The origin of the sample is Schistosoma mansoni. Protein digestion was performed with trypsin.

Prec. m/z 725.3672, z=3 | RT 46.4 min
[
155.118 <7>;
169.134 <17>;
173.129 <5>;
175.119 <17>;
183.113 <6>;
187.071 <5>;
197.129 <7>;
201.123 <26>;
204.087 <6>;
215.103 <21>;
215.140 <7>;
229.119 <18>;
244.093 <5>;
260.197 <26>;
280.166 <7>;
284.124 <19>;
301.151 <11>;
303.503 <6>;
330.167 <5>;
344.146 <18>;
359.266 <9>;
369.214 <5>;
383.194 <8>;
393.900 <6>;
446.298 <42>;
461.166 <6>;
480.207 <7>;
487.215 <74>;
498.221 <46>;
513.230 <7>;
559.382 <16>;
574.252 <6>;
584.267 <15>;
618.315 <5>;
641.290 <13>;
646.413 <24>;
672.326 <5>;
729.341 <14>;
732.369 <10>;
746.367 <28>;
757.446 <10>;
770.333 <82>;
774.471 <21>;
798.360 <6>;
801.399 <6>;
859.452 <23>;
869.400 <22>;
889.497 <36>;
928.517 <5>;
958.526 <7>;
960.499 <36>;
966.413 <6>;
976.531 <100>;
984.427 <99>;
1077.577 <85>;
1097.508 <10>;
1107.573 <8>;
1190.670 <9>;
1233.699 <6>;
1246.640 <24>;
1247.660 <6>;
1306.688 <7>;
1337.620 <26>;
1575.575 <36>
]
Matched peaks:
m/z 260.197: y2
m/z 359.266: y3
m/z 446.298: y4
m/z 559.382: y5
m/z 646.413: y6
m/z 774.471: y7
m/z 889.497: y8
m/z 976.531: y9
m/z 1077.577: y10
m/z 1190.670: y11
m/z 187.071: b2
m/z 487.215: b5
m/z 584.267: b6
m/z 641.290: b7
m/z 770.333: b8
m/z 869.400: b9
m/z 984.427: b10
m/z 1097.508: b11
m/z 215.140: y4-NH3 2+
m/z 757.446: y7-NH3
m/z 958.526: y9-H2O
m/z 284.124: b6-NH3 2+
m/z 966.413: b10-H2O
m/z 173.129: int SI-CO
m/z 183.113: int SI-H2O
m/z 201.123: int SI
m/z 215.103: int VD
m/z 229.119: int EV
m/z 244.093: int DQ
m/z 301.151: int KGD
m/z 330.167: int DLT
m/z 344.146: int EVD
m/z 383.194: int PGEV
m/z 498.221: int PGEVD
Sequences that fit:
  GEKGDPGEVDLTSDQSISVIK (99%)
Elemental formula: C91H152N24O37
Intensity explained: 72%
Cleavages seen: 16 of 20
Observed mass: 2173.080 Da